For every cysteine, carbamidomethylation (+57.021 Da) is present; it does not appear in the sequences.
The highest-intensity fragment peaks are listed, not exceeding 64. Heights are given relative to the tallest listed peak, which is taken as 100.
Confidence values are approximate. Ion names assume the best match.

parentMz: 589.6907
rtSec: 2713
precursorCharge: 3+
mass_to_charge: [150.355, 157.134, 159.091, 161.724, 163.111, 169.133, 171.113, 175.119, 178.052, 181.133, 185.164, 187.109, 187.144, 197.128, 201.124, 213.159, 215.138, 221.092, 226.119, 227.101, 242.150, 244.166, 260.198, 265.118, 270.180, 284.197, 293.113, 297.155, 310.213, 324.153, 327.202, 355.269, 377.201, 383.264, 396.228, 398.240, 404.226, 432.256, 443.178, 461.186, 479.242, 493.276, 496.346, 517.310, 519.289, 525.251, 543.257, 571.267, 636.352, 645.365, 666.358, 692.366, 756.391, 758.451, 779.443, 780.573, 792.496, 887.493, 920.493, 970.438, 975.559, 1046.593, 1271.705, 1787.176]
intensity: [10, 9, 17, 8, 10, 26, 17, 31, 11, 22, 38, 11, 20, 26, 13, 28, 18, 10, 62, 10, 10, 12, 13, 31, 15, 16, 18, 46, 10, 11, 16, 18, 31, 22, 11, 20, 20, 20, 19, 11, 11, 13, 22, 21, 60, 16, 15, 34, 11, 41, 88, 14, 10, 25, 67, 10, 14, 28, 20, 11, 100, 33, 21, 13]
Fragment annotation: 175.119 y1, 432.256 y4, 519.289 y5, 666.358 y6, 779.443 y7, 975.559 y9, 1046.593 y10, 1271.705 y12, 636.352 y12++, 213.159 b2, 270.180 b3, 383.264 b4, 496.346 b5, 792.496 b8, 185.164 a2, 355.269 a4, 284.197 int. LGI, 297.155 int. PQA, 310.213 int. PVL, 493.276 int. PQAPV
Putative peptide: VLGIIPQAPVLFSGTVR
Probability correct: 99%
Chemical formula: C83H139N21O21
Precursor mass error: +2.7 ppm
Matched intensity: 46%
Backbone bonds with an ion: 11 of 16
Precursor neutral mass: 1766.050 Da
Stretches of unproven order: V1-L2, P6-Q7, P9-V10, G14-V16

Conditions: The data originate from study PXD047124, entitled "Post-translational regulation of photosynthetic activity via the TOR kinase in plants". The sample was taken from Nicotiana benthamiana. Conditions of this sample: material: leaf; treatment: biotin labelling; extract: streptavidin enrichment of biotinylated proteins. The protease used was trypsin. For these measurements the instrument was Q Exactive and fragmentation was done by HCD.